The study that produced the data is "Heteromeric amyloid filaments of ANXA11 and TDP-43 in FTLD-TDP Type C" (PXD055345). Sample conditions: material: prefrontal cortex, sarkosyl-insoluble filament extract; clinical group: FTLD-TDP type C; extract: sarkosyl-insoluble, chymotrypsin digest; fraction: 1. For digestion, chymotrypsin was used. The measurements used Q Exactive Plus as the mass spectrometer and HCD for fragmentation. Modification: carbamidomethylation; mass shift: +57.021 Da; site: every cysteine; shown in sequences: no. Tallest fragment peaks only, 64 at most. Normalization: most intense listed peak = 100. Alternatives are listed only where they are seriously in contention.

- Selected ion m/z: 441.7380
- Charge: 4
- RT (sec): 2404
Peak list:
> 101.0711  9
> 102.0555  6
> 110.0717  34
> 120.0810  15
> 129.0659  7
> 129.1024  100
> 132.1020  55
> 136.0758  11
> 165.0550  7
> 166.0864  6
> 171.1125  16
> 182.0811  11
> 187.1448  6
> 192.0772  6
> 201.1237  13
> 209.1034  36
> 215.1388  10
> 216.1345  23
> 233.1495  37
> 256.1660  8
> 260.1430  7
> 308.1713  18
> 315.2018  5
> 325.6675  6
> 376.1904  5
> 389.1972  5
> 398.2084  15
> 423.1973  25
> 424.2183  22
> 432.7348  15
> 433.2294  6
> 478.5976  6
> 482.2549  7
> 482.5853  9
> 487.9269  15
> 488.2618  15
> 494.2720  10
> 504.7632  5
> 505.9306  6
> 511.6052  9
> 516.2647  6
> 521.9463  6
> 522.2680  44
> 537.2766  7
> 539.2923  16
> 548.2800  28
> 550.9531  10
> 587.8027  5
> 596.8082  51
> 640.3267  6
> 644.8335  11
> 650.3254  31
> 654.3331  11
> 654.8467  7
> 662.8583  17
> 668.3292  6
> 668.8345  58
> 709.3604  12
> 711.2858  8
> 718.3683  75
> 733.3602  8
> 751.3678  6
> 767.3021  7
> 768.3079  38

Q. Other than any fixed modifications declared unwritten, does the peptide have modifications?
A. No, nothing to report.

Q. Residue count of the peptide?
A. Length: 16 residues.

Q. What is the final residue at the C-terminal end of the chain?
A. F, phenylalanine.

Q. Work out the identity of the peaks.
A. y1 = 166.0864 | y4 = 537.2766 | y8^2 = 504.7632 | y9^2 = 548.2800 | y10^2 = 596.8082 | y10^3 = 398.2084 | y11^2 = 640.3267 | y12^2 = 668.8345 | y13^2 = 718.3683 | y14^3 = 521.9463 | y15^3 = 550.9531 | b2 = 201.1237 | y10-H2O^2 = 587.8027 | y13-H2O^2 = 709.3604 | internal SKV = 315.2018 | imm F = 120.0810

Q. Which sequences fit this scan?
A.
* LSKVGSPSSRIDRTNF | 0.99

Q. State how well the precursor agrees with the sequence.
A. The m/z calculates to 441.7404, so the error is -5.5 ppm.